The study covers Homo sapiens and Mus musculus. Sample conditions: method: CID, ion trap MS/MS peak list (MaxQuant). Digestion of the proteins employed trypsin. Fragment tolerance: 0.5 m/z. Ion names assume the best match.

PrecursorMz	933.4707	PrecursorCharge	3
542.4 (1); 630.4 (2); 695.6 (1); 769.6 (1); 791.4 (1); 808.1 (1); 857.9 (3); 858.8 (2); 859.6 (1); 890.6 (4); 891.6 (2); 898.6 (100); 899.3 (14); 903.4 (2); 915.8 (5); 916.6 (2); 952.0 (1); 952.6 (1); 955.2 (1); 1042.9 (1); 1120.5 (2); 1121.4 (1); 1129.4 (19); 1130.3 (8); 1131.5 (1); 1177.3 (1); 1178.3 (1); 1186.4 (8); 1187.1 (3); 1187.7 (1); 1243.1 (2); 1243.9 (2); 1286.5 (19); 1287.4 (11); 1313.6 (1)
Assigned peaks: 898.6 b15++ | 1129.4 y19++ | 1286.5 y22++ | 1186.4 y20++ | 890.6 y8 | 857.9 y22+++ | 1243.1 y21++ | 891.6 y8 isotope
Match: [Carbamidomethyl]-GISLNPEQWSQLKEQISDIDDAVR - 0.35; else none of these - 0.65
Observed mass: 2797.390 Da